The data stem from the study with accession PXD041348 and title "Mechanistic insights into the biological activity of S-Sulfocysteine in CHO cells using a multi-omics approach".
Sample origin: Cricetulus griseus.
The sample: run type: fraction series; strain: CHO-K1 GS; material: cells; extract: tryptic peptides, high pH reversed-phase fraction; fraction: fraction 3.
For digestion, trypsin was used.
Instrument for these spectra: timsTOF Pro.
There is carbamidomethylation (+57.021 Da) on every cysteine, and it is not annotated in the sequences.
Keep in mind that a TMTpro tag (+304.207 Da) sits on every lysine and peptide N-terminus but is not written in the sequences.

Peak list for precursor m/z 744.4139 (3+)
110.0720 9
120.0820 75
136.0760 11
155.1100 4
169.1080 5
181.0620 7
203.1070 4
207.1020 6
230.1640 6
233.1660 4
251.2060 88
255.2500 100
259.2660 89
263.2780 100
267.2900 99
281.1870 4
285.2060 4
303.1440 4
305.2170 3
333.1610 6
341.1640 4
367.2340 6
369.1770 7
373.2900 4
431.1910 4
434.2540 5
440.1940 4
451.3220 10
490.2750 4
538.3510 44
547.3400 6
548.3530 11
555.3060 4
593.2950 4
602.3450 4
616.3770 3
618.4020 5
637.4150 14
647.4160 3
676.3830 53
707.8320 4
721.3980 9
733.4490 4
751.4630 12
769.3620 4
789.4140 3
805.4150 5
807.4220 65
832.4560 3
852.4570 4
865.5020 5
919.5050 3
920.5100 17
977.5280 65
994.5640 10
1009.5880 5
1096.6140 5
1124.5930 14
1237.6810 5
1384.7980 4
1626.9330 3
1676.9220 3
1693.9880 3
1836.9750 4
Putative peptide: ELEMIGFIENNVSK
Assignment confidence: 99%
PTMs: only the fixed ones
Theoretical neutral mass: 2230.2165 Da
Share of listed intensity explained: 37%
Order not shown by the fragments: none
Peak assignments: [(120.0820, "Imm-F"), (977.5280, "b6"), (807.4220, "b4"), (676.3830, "b3"), (538.3510, "y2"), (920.5100, "b5"), (637.4150, "y3"), (1124.5930, "b7"), (751.4630, "y4"), (451.3220, "y1"), (547.3400, "b2"), (367.2340, "y4-H2O(2+)"), (434.2540, "b1"), (865.5020, "y5"), (1237.6810, "b8"), (733.4490, "y4-H2O"), (789.4140, "b4-H2O")]